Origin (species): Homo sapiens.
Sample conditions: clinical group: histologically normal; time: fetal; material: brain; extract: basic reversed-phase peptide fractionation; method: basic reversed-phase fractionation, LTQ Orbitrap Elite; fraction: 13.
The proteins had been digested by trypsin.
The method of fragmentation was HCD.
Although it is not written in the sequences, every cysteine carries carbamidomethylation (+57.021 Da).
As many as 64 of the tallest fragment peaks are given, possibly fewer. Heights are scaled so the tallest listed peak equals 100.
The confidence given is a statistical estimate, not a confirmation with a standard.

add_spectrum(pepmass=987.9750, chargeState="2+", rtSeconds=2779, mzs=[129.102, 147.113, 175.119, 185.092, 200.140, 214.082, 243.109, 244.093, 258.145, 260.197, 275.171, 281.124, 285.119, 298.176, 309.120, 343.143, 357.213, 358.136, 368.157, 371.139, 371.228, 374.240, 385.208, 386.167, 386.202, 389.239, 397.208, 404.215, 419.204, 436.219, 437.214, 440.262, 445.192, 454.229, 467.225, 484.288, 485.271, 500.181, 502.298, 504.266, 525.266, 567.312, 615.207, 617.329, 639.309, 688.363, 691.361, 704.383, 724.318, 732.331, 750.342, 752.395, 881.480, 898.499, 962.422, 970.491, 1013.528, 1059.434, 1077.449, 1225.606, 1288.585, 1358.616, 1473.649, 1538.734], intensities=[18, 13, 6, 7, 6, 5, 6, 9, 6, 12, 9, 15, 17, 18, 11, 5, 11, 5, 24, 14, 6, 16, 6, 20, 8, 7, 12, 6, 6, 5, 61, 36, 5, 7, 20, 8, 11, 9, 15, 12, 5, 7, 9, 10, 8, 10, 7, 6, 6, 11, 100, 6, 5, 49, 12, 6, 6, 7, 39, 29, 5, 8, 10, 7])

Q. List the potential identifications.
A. [Acetyl]-HEKPTDPDDPLADQNIK (0.99)

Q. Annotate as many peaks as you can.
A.
y1: 147.113
y2: 260.197
y3: 374.240
y4: 502.298
y5: 617.329
y6: 688.363
y8: 898.499
y9: 1013.528
y11: 1225.606
y14: 1538.734
b2: 309.120
b3: 437.214
b6: 750.342
b8: 962.422
b9: 1077.449
b12: 1358.616
b13: 1473.649
y1-H2O: 129.102
y3-NH3: 357.213
y4-H2O: 484.288
y4-NH3: 485.271
y8-NH3: 881.480
b3-H2O: 419.204
b6-H2O: 732.331
b9-H2O: 1059.434
a2: 281.124
int(QN): 243.109
int(DQ): 244.093
int(EK): 258.145
int(DQN): 358.136
int(DPLA): 397.208
int(PLADQ): 525.266
int(PLADQN): 639.309

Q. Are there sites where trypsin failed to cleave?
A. No missed cleavages.